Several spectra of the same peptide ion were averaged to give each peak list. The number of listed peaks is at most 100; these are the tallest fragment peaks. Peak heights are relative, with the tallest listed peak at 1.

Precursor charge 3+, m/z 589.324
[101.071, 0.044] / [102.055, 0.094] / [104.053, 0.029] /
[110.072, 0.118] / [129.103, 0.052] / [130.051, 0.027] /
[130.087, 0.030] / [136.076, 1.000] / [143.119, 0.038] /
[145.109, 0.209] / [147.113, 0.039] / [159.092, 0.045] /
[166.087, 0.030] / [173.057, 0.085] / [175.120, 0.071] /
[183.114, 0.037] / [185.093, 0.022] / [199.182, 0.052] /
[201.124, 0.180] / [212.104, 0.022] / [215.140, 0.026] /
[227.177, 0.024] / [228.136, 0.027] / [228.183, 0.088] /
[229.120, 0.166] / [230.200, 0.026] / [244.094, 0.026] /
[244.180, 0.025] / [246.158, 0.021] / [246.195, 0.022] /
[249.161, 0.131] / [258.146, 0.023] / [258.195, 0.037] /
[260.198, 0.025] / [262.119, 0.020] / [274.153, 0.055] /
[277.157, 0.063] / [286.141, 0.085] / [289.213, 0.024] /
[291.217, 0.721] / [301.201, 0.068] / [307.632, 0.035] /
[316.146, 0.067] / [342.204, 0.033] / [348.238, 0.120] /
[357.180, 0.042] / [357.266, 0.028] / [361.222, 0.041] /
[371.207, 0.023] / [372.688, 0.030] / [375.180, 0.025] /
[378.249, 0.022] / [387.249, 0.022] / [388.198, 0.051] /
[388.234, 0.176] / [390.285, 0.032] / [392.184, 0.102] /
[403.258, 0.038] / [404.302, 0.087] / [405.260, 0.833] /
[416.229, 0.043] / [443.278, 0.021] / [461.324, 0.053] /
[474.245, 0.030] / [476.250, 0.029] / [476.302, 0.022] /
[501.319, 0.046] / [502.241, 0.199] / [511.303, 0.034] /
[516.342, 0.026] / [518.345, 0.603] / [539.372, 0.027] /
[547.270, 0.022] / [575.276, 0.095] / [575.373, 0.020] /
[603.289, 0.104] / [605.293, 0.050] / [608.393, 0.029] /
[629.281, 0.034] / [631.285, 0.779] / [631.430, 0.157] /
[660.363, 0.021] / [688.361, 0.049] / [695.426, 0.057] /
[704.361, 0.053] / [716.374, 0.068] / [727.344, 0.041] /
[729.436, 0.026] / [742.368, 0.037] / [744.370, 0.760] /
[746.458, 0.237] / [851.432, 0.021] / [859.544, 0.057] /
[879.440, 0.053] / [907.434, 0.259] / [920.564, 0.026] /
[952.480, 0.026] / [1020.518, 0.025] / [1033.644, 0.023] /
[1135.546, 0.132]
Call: [iTRAQ4plex]-ENNELYIDILNK[iTRAQ4plex] (0.99)
Modifications: an iTRAQ 4-plex tag on the N-terminus and an iTRAQ 4-plex tag on K12
Chemical formula: C73[13C]6H128N18[15N]2O25
Annotated peaks: imm Y at 136.076, y2 at 405.260, b4 at 631.285, b5 at 744.370, y1 at 291.217, y3 at 518.345, b6 at 907.434, y5 at 746.458, whole tag at 145.109, b3 at 502.241, internal-ID-CO at 201.124, y2-NH3 at 388.234, internal-ID at 229.120, y4 at 631.430, b8 at 1135.546, internal-LY-CO at 249.161, a4 at 603.289, internal-YID at 392.184, imm E at 102.055, a5 at 716.374, internal-LY at 277.157, y6 at 859.544, b1 at 274.153, a6 at 879.440, internal-IL-CO at 199.182, b2 at 388.198, y3-NH3 at 501.319, internal-NEL at 357.180, b5-NH3 at 727.344, internal-IDI at 342.204, a3 at 474.245, internal-LN at 228.136, y5-NH3 at 729.436, internal-NE at 244.094, b7 at 1020.518, internal-IL at 227.177, y2-H2O at 387.249, a1 at 246.158

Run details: The specimen is from Plasmodium falciparum. Frag. method: HCD.